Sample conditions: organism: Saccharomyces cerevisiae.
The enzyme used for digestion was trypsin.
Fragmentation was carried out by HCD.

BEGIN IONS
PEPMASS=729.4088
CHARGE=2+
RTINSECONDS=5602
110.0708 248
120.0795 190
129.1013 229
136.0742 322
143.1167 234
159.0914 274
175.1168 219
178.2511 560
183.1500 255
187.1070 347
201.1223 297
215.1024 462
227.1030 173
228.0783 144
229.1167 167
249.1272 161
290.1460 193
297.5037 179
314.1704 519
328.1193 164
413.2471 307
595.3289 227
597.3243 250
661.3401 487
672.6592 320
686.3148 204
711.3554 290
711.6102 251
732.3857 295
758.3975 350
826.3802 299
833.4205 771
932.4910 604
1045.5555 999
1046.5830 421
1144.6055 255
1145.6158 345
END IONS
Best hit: DVVVLVTHGIYSR, 99%
Mods: none
Molecular formula: C66H108N18O19
Theoretical neutral mass: 1456.8038 Da
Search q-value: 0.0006
Peak identities:
- 833.4205: y7
- 932.4910: y8
- 314.1704: b3
- 215.1024: b2
- 187.1070: a2
- 136.0742: imm Y
- 413.2471: b4
- 732.3857: y6
- 110.0708: imm H
- 595.3289: y5
- 175.1168: y1